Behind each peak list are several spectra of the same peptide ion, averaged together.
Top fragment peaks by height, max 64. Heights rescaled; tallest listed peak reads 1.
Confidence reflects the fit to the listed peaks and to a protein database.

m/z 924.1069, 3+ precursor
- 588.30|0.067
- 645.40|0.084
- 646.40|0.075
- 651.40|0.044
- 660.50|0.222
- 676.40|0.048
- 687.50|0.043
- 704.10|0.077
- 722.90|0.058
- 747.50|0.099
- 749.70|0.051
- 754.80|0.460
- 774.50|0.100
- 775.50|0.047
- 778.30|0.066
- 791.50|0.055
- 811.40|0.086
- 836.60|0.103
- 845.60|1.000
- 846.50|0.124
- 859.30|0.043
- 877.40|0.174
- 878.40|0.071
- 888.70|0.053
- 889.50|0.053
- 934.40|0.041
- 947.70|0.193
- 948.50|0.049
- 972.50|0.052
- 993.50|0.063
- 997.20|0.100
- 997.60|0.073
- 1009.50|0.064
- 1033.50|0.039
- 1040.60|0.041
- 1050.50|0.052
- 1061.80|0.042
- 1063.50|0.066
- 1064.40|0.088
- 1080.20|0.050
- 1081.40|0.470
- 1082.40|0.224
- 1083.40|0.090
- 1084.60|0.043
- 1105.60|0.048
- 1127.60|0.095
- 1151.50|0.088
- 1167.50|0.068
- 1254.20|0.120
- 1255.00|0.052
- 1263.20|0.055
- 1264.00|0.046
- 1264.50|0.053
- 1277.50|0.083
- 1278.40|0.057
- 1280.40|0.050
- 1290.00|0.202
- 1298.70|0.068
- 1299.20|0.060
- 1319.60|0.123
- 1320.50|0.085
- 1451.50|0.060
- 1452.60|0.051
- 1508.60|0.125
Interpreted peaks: y16 2+ (845.60) | b10 (1081.40) | b10 iso1 (1082.40) | y12 2+ (660.50) | b25-H2O 2+ or b25-NH3 2+ (1290.00) | y18 2+ (947.70) | b8 (877.40) | y12 (1319.60) | b24-H2O 2+ (1254.20) | y16-H2O 2+ (836.60) | y19 2+ (997.20) | y7 (774.50) | y14 2+ (747.50) | b10-NH3 (1064.40) | y12 iso1 (1320.50) | b12 (1277.50) | b8 iso1 (878.40) | b25 2+ (1298.70) | y5 (588.30) | b10-H2O (1063.50) | b7 (778.30) | b12 iso1 (1278.40) | b24 2+ (1263.20) | y9 (1050.50) | y7 iso1 (775.50) | y6 (687.50) | b8-H2O (859.30) | b9 (934.40)
Putative IDs:
* MGVDVM(+15.99)EVGFPVSSPGDFESVQTIAR (0.80)
* M(+15.99)GVDVMEVGFPVSSPGDFESVQTIAR (0.15)
Source protein: 2-isopropylmalate synthase (leuA, P09151)
Protein's organism: Escherichia coli

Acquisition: Taxon: Escherichia coli. Fragmentation used: CID. MS2 resolution: low (0.5 m/z tolerance).